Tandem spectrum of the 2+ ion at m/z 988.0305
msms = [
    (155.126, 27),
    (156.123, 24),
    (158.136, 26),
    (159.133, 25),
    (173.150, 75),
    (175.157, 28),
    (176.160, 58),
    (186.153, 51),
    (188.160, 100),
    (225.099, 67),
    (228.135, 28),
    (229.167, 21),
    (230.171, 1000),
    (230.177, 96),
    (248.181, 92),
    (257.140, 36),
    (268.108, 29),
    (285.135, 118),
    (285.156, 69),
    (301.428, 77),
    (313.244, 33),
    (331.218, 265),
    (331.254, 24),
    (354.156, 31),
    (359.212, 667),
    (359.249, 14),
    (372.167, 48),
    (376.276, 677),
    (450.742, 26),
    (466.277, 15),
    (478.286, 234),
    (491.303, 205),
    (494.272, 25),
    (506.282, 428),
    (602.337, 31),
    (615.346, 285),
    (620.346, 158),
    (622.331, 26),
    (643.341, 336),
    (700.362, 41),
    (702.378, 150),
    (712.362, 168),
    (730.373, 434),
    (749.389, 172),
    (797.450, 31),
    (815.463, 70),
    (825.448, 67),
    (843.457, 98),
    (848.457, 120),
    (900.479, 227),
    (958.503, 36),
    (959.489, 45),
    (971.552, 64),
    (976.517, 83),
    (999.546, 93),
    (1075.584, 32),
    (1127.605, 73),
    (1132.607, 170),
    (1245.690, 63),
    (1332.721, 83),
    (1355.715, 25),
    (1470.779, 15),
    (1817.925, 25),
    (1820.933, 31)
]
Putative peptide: [+229.1629]-EFHSIGVQVEEDK[+229.1629]
How sure: high
Molecular formula: C82[13C]8H141N19[15N]2O28
Calculated mass: 1974.0464 Da
Precursor mass error: +0.0 ppm
Matched intensity: 88%
Bond coverage: 12 of 12
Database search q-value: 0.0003
Protein's organism: Mus musculus
Measured neutral mass: 1974.046 Da
Order not shown by the fragments: none
Identified fragments:
y_1	376.276
y_2	491.303
y_3	620.346
y_4	749.389
y_5	848.457
y_6	976.517
y_7	1075.584
y_8	1132.607
y_9	1245.690
y_10	1332.721
b_1	359.212
b_2	506.282
b_3	643.341
b_4	730.373
b_5	843.457
b_6	900.479
b_6^2	450.742
b_7	999.546
b_8	1127.605
b_10	1355.715
y_1-NH3	359.249
y_3-H2O	602.337
y_6-H2O	958.503
y_6-NH3	959.489
b_4-H2O	712.362
b_5-H2O	825.448
a_1	331.218
a_2	478.286
a_3	615.346
a_4	702.378
a_5	815.463
a_7	971.552
HS internal	225.099
VQ internal	228.135
FH-CO internal	257.140
FH internal	285.135
GVQ internal	285.156
FHS-H2O internal	354.156
FHS internal	372.167
cleaved tag	230.171

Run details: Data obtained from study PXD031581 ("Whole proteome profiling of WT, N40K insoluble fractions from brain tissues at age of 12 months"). Organism of origin: Mus musculus. Insoluble proteome of hippocampus from 12-month-old wild-type and N40K transgenic mice (splicing-related Alzheimer's disease model) was profiled to find protein changes in insoluble fractions. Samples were TMT-multiplexed and fractionated by basic pH reverse-phase chromatography before LC-MS/MS. Conditions of this sample: run type: fraction series; material: hippocampus; time: 12 months of age; extract: RIPA-insoluble fraction (8 M urea, 2% SDS); tmt mix: wild type and N40K transgenic; fraction: 34. Enzyme: trypsin. Acquired on Q Exactive HF with HCD.